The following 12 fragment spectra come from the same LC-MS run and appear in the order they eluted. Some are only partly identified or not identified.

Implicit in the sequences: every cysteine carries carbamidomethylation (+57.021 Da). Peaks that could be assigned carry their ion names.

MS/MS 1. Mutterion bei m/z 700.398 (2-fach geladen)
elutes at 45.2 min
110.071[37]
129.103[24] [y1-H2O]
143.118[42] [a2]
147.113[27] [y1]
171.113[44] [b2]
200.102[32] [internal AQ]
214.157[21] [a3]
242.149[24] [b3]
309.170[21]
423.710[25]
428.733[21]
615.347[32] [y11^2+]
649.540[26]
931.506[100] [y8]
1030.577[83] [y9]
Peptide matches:
#1 GIAQVENVSNIKK (prob. 90%)
PTMs: none; Backbone bonds with an ion: 5 of 12; Taxon: Caenorhabditis elegans

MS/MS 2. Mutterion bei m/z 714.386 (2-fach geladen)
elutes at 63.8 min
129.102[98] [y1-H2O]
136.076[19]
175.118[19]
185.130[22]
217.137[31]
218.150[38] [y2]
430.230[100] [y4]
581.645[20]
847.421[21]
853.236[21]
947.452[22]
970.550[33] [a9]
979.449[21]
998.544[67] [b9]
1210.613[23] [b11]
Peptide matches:
#1 IRDCAVIGIPDAK (prob. 60%)

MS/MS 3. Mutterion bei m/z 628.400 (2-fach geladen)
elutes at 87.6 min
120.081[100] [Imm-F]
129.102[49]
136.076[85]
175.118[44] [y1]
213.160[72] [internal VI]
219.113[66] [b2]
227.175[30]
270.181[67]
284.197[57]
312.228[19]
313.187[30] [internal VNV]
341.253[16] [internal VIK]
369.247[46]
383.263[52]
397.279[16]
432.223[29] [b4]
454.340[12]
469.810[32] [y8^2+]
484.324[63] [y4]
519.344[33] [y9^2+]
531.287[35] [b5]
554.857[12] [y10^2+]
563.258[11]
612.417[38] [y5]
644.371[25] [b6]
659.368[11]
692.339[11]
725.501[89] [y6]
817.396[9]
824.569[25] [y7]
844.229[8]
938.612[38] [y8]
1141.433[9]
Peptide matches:
#1 FAVNVIKPLVR (prob. 99%)
PTMs: none; Backbone bonds with an ion: 8 of 10; Taxon: Caenorhabditis elegans

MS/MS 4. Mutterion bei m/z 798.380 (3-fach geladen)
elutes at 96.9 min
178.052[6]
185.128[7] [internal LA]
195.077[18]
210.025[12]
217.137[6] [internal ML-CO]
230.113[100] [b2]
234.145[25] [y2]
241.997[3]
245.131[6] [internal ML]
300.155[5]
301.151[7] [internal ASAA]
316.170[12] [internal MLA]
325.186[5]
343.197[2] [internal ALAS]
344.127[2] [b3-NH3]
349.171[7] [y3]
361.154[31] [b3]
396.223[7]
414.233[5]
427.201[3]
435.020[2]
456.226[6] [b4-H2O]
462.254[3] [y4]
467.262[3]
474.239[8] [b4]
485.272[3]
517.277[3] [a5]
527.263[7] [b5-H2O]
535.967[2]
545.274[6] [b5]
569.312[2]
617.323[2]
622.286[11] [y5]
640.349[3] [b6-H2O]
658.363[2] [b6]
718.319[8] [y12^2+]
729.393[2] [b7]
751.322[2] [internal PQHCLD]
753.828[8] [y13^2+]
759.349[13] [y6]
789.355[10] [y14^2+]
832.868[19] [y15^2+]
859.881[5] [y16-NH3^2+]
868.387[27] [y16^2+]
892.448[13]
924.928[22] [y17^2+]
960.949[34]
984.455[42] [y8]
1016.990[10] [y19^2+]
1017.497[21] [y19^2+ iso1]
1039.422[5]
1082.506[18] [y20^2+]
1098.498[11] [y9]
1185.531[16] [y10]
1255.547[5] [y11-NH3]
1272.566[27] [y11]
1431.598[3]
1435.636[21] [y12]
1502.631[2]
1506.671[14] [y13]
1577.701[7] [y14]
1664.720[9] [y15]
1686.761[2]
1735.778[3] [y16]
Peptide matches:
#1 TQMLALASAAYSSNPQHCLDSK (prob. 99%)
PTMs: only the fixed ones; Backbone bonds with an ion: 18 of 21; Taxon: Caenorhabditis elegans

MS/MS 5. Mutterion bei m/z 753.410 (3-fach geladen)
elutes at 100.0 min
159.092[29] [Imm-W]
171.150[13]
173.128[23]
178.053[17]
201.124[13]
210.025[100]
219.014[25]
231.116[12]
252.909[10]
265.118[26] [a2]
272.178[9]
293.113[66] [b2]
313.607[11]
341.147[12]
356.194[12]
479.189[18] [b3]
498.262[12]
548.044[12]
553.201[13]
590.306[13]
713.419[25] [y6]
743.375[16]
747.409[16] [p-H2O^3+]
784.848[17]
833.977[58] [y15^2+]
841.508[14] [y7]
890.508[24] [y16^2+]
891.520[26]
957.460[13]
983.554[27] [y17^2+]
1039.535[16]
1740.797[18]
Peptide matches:
#1 YEWLAQDNKGVIKPDQLIK (prob. 90%)
PTMs: none; Backbone bonds with an ion: 5 of 18; Taxon: Caenorhabditis elegans

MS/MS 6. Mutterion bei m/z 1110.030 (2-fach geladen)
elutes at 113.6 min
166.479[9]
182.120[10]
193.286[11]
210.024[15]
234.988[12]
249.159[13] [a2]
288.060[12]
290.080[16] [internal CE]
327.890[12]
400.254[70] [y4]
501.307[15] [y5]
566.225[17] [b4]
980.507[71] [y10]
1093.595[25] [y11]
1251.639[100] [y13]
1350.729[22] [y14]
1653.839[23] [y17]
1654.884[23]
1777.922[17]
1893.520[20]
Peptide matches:
#1 YLCESTDVSAISFTGSTPVGK (prob. 90%)
PTMs: only the fixed ones; Backbone bonds with an ion: 7 of 20; Taxon: Caenorhabditis elegans

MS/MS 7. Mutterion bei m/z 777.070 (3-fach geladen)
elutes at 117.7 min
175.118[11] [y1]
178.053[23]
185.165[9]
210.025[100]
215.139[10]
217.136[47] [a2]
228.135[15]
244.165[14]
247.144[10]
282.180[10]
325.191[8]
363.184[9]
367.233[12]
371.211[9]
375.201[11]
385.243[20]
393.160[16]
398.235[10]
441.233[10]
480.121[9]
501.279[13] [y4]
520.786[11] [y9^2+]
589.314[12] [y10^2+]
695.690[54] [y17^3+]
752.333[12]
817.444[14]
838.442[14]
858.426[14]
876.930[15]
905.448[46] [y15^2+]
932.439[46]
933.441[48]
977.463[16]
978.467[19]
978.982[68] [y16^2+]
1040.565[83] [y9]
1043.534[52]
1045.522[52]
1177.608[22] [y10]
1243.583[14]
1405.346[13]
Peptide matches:
#1 MIKFEIMQMHPDIITPQTR (prob. 90%)
PTMs: none; Backbone bonds with an ion: 7 of 18; Taxon: Caenorhabditis elegans

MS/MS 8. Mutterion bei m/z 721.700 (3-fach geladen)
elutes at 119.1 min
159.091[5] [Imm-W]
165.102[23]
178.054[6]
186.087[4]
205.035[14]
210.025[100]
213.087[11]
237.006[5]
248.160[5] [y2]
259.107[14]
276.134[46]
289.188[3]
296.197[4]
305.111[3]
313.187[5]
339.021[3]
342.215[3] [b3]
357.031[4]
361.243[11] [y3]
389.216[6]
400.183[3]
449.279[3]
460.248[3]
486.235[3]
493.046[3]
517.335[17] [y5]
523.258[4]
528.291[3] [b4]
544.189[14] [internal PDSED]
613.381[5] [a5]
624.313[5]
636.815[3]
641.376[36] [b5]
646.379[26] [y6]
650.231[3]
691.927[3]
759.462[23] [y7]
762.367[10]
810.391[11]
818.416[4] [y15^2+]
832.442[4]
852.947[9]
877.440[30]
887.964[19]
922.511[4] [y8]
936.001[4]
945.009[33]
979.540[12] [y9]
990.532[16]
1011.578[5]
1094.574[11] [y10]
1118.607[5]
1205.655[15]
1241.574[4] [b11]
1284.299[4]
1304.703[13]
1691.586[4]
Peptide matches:
#1 KNVWIPDSEDGYIEGVITK (prob. 99%)
PTMs: none; Backbone bonds with an ion: 11 of 18; Taxon: Caenorhabditis elegans

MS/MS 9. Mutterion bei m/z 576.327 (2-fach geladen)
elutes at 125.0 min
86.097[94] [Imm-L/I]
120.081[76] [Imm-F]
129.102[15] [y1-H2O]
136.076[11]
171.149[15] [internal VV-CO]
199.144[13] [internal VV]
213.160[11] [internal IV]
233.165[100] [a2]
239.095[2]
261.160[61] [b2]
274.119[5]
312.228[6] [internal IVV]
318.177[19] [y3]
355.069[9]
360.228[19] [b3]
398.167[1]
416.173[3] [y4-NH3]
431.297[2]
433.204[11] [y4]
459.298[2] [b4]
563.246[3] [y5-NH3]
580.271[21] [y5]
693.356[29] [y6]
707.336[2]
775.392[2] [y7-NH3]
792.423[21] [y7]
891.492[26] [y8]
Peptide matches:
#1 FIVVLFDNGK (prob. 99%)
PTMs: none; Backbone bonds with an ion: 6 of 9; Taxon: Caenorhabditis elegans

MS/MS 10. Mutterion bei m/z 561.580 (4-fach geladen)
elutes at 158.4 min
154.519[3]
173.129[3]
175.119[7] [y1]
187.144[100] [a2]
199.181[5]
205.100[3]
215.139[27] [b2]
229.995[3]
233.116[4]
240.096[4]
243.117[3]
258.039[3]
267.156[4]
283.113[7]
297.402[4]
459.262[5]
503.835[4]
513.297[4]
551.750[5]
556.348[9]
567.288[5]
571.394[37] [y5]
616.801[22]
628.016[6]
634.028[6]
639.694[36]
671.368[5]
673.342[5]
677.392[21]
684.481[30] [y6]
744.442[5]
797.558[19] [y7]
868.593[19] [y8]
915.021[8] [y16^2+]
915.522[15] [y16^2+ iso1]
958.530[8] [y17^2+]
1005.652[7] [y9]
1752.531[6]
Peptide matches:
#1 TLLSSQQEHTLHALIGILIR (prob. 90%)
PTMs: none; Backbone bonds with an ion: 9 of 19; Taxon: Caenorhabditis elegans

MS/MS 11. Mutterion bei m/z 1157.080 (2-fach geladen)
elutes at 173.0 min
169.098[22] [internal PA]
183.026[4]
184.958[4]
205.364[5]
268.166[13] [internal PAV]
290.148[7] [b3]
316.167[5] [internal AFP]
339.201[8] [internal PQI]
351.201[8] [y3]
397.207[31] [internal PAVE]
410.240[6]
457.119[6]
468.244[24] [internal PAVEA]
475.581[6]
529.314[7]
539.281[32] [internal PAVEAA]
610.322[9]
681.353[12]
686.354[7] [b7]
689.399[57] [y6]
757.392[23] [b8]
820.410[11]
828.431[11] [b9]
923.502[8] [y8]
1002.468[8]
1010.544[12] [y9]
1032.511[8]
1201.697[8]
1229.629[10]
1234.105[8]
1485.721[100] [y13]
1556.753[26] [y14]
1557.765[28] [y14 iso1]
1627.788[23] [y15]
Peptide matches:
#1 AAFPAVEAAPCFASSFPQIFGK (prob. 90%)
PTMs: only the fixed ones; Backbone bonds with an ion: 8 of 21; Taxon: Caenorhabditis elegans

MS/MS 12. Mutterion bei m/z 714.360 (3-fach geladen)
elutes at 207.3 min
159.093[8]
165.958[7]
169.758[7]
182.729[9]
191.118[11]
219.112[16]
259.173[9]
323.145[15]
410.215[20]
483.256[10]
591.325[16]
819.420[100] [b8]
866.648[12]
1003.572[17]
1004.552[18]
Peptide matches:
#1 SGVEAYVIGESKTTSQISER (prob. 60%)

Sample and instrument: The sample was obtained from Caenorhabditis elegans. Sample details: material: whole worms; extract: tryptic digest of worm lysate. The proteins underwent trypsin digestion. Data acquired on Q Exactive.